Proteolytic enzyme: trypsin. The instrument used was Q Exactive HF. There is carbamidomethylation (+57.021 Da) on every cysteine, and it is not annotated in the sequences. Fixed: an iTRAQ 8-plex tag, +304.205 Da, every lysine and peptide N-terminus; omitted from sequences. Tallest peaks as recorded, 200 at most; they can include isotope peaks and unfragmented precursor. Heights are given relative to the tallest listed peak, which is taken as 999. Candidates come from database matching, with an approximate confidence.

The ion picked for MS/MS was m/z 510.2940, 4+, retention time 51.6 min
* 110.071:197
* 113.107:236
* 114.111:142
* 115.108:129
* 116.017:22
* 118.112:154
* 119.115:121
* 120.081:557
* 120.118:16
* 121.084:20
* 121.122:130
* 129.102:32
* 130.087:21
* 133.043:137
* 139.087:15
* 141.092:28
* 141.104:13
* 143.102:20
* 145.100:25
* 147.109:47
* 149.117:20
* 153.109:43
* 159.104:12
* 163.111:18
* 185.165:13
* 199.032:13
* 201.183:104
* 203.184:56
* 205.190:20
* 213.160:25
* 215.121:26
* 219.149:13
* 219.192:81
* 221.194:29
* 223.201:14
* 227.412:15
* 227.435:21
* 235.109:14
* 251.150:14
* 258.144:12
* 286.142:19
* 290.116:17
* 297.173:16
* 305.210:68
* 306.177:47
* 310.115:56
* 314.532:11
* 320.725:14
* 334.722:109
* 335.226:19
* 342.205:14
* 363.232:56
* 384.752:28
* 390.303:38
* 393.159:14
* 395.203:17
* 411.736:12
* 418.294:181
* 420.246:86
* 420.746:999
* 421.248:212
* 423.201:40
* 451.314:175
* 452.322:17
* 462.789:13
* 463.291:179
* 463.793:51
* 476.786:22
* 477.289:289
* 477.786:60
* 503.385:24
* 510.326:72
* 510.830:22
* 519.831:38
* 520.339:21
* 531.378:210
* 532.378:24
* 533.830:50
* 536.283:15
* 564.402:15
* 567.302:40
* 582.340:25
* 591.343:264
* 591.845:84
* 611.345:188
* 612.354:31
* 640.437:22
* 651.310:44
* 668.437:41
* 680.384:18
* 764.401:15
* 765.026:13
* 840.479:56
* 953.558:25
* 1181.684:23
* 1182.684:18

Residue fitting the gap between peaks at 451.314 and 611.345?
Here the gap is 160.031, a match for cysteine (C) with carbamidomethylation with its residue mass of 160.031.

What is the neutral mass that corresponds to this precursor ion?
2037.147 Da, found by subtracting 1.00728 from the m/z and multiplying the difference by 4.

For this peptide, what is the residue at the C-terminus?
K, lysine.

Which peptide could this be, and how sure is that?
1) ILHGDLIDFVCK (secure, 99%)

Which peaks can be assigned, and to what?
110.071 -> imm. H, 113.107 -> reporter, 114.111 -> reporter, 115.108 -> reporter, 118.112 -> reporter, 119.115 -> reporter, 120.118 -> reporter, 121.122 -> reporter, 133.043 -> imm. C(cam), 251.150 -> int LH, 305.210 -> whole tag, 306.177 -> y2++, 310.115 -> int HGD, 334.722 -> b3++, 335.226 -> b3++ 13C, 363.232 -> b4++, 390.303 -> a1, 411.736 -> b5-H2O++, 418.294 -> b1, 420.746 -> b5++, 421.248 -> b5++ 13C, 451.314 -> y1, 452.322 -> y1 13C, 477.289 -> b6++, 477.786 -> b6++ 13C, 503.385 -> a2, 531.378 -> b2, 532.378 -> b2 13C, 533.830 -> b7++, 582.340 -> b8-H2O++, 591.343 -> b8++, 591.845 -> b8++ 13C, 611.345 -> y2, 640.437 -> a3, 668.437 -> b3, 840.479 -> b5, 953.558 -> b6, 1181.684 -> b8, 1182.684 -> b8 13C

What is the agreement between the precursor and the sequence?
Calculated m/z 510.2958 implies an error of -3.6 ppm.